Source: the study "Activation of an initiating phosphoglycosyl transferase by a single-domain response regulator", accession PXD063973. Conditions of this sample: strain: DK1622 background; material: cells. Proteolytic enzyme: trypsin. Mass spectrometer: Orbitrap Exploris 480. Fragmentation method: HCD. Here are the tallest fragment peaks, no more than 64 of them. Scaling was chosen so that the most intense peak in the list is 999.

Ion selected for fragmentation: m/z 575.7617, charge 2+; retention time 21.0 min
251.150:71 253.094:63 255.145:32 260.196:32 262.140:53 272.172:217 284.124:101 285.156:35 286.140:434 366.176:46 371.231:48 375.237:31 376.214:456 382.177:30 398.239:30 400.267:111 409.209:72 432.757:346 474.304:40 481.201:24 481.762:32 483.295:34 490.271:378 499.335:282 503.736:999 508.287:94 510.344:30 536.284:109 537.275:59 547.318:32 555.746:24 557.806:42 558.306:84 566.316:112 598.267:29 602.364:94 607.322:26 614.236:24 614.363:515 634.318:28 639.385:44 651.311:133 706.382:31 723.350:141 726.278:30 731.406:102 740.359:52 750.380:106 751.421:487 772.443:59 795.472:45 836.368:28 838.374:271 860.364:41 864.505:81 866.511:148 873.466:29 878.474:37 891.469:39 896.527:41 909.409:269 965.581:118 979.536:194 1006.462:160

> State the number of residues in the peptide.
It contains 10 residues.

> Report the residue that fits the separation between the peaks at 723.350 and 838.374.
A residue mass of 115.027, that of aspartate (D), matches the observed gap of 115.024.

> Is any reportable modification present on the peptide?
Negative.

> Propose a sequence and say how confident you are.
  GSPADWQFDK	confident

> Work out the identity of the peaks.
262.140	y2
409.209	y3
723.350	y5
838.374	y6
909.409	y7
1006.462	y8
503.736	y8^2
284.124	int. PAD
598.267	int. PADWQ
Another precursor seems to contribute: GQVNLEHIIK (2+), giving y2 260.196, b3 285.156, y4 510.344, y5 639.385, y7 866.511, b8 891.469, y8 965.581